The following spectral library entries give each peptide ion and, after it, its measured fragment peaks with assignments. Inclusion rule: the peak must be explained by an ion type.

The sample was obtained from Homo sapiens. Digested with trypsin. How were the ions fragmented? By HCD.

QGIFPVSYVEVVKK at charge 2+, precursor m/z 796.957
101.072	9	a1
120.081	73	immonium F
129.103	37	y1-H2O
130.087	13	y1-NH3
136.076	20	immonium Y
147.113	28	y1
158.093	6	a2
168.077	10	b2-H2O
169.134	19	internal PV-CO
186.088	39	b2
197.129	13	internal PV
228.171	7	internal VK
271.177	13	a3
275.209	11	y2
281.162	13	b3-H2O
282.146	19	b3-NH3
299.172	100	b3
374.277	7	y3
418.247	8	a4
428.230	10	b4-H2O
429.213	12	b4-NH3
446.241	9	b4
473.347	6	y4
574.341	29	y10^2
602.389	8	y5
647.876	13	y11^2
675.339	10	internal PVSYVE
701.453	5	y6
787.953	26	precursor-H2O^2
864.524	8	y7
951.554	28	y8
1050.621	11	y9
1147.675	89	y10
1294.745	28	y11
Confidence in the match: very high, 99%

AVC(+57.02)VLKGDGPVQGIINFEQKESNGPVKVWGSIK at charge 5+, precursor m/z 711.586
101.072	14	immonium Q
120.081	14	immonium F
129.103	45	y1-H2O
130.087	11	y1-NH3
133.044	25	immonium C(cam)
143.119	100	a2
147.113	20	y1
159.092	9	immonium W
171.113	36	b2
228.135	11	internal VQ
232.112	26	internal VC(+57.02)-CO
260.107	22	internal VC(+57.02)
299.173	9	internal QGI
331.145	28	b3
373.191	9	internal C(+57.02)VL
404.252	10	y4
430.213	9	b4
535.827	8	y10^2
590.331	22	y5
683.029	14	y18^3
689.404	12	y6
720.724	20	y19^3
758.427	9	y20^3
764.930	10	y14^2
777.426	35	y21^3
817.500	8	y7
820.446	18	y15-NH3^2
893.479	15	y16^2
900.464	23	b9
967.012	19	y17^2
1015.521	12	y18-NH3^2
1024.041	34	y18^2
1070.634	9	y10
1080.584	25	y19^2
1165.643	15	y21^2
Confidence in the match: very high, 99%

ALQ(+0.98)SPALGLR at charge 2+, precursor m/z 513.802
141.102	3	internal PA-CO
143.118	4	internal LG-CO
157.134	100	a2
158.092	3	y1-NH3
169.097	5	internal PA
171.113	3	internal LG
175.119	17	y1
185.129	44	b2
189.087	3	internal Q(+0.98)S-CO
199.071	6	internal Q(+0.98)S-H2O
215.139	4	internal LQ(+0.98)-CO
217.082	4	internal Q(+0.98)S
242.150	2	internal ALG
243.134	4	internal LQ(+0.98)
256.129	4	internal SPA
282.182	3	internal PAL
288.204	4	y2
313.703	23	y6^2
314.171	8	b3
328.198	5	y3-NH3
330.166	2	internal LQ(+0.98)S
339.203	2	internal PALG
345.225	14	y3
348.214	3	y7-H2O^2
385.172	2	internal Q(+0.98)SPA
441.282	4	y4-NH3
458.309	13	y4
529.346	13	y5
609.373	5	y6-NH3
626.399	83	y6
695.422	2	y7-H2O
696.407	3	y7-NH3
713.432	83	y7
824.464	20	y8-H2O
842.475	77	y8
Confidence in the match: very high, 99%

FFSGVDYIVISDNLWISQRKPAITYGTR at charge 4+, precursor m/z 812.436
120.082	94	immonium F
136.077	8	immonium Y
159.093	4	immonium W
175.120	3	y1
185.166	7	internal IV-CO
213.161	5	internal IV
235.110	3	internal FS
244.131	6	internal SGV
249.162	5	internal YI-CO
251.104	9	internal DY-CO
267.151	69	a2
272.126	4	internal GVD
277.157	4	internal YI
279.100	13	internal DY
295.146	21	b2
359.159	13	internal SGVD
382.179	5	b3
391.199	4	internal FSGV
392.184	12	internal DYI
435.191	3	internal GVDY
491.254	8	internal VDYI
597.299	3	y5
689.389	15	y12^2
702.713	3	y18^3
703.048	5	y18^3 13C
740.404	4	y19^3
740.741	7	y19^3 13C
745.931	16	y13^2
773.436	5	y20^3
773.766	8	y20^3 13C
816.359	4	b7
838.971	23	y14^2
878.479	10	y8
895.520	5	y15^2
903.824	3	y23^3
929.447	4	b8
952.535	18	y16^2
953.038	23	y16^2 13C
984.871	3	y26^3
1010.050	15	y17^2
1028.516	4	b9
1045.056	8	y18-NH3^2
1053.568	65	y18^2
1101.598	6	y19-NH3^2
1110.108	61	y19^2
1151.138	7	y20-NH3^2
1159.644	60	y20^2
1160.144	100	y20^2 13C
1216.194	19	y21^2
1216.687	32	y21^2 13C
1355.235	7	y23^2
Confidence in the match: very high, 99%

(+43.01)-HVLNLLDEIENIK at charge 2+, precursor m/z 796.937
102.056	10	immonium E
110.072	59	immonium H
129.102	31	y1-H2O
130.087	20	y1-NH3
147.113	36	y1
153.077	45	a1
181.072	100	b1
200.140	9	internal LN-CO
201.124	13	internal LD-CO
215.140	5	internal EI-CO
228.136	5	internal LN
229.118	9	internal LD
243.133	5	internal EI
252.145	14	a2
260.197	12	y2
280.141	100	b2
374.240	17	y3
393.224	23	b3
490.241	21	b4-NH3
503.281	17	y4
507.269	16	b4
603.326	14	b5-NH3
616.367	9	y5
620.352	10	b5
745.413	17	y6
860.435	20	y7
973.520	37	y8
1086.610	18	y9
1200.650	47	y10
1313.734	45	y11
1412.797	18	y12
Confidence in the match: very high, 99%